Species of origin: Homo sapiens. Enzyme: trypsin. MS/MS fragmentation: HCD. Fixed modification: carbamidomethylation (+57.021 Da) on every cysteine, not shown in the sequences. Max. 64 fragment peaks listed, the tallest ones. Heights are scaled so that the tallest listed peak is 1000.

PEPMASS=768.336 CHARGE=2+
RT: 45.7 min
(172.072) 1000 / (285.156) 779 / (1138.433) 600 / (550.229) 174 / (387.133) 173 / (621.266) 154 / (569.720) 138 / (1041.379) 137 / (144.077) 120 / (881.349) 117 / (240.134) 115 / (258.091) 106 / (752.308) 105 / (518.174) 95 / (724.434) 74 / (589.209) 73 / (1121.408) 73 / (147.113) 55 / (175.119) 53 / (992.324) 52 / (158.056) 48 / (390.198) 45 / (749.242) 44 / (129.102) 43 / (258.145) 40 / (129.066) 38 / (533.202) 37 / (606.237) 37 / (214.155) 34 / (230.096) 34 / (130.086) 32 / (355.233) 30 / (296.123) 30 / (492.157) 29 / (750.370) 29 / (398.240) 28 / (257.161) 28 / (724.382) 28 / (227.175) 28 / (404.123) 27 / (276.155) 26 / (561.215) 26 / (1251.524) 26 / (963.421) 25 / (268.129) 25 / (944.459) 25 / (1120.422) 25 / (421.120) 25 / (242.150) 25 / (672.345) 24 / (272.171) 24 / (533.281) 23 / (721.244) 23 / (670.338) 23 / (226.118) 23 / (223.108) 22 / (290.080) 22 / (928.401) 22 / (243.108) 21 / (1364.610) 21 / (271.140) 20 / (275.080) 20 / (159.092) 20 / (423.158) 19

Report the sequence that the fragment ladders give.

The neutral mass calculated from the precursor m/z 768.336 and charge 2+ is 1534.657 Da.

y ladder (C-terminus first), start = water + proton (19.018):
y1 147.113: +128.095 = K
y2 276.155: +129.042 = E
y3 390.198: +114.043 = N
y4 550.229: +160.031 = C(+57.02)
y5 621.266: +71.037 = A
y6 752.308: +131.042 = M
y7 881.349: +129.041 = E
y8 1041.379: +160.030 = C(+57.02)
y9 1138.433: +97.054 = P
y10 1251.524: +113.091 = L/I
y11 1364.610: +113.086 = L/I
Between the last y ion and the whole peptide (MH+): 171.05 = a gap (could be G + N, in either order)

The b series is read from the N-terminus and starts from a proton (1.007):
b(n) 172.072: +171.065 = a gap (could be G + N, in either order)
b(n) 285.156: +113.084 = L/I
b(n) 398.240: +113.084 = L/I

Sequence with mass gaps: <gap 171.065>LLPCEMACNEK. Leu and Ile weigh the same, so both are written L.

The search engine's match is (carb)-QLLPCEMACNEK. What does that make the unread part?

- (carb)-Q: calculated 171.064, observed 171.065
The peptide's calculated mass is 1534.658 Da.

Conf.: 0.99
What each peak is:
147.113 y1
276.155 y2
390.198 y3
550.229 y4
621.266 y5
752.308 y6
881.349 y7
1041.379 y8
1138.433 y9
569.720 y9²⁺
1251.524 y10
1364.610 y11
172.072 b1
285.156 b2
398.240 b3
129.102 y1-H2O
130.086 y1-NH3
258.145 y2-H2O
533.202 y4-NH3
1120.422 y9-H2O
1121.408 y9-NH3
268.129 b2-NH3
144.077 a1
257.161 a2
227.175 internal-LL
230.096 internal-PC-CO
258.091 internal-PC
275.080 internal-CN
290.080 internal-CE
387.133 internal-PCE
404.123 internal-CNE
421.120 internal-CEM
492.157 internal-CEMA
518.174 internal-PCEM
589.209 internal-PCEMA
749.242 internal-PCEMAC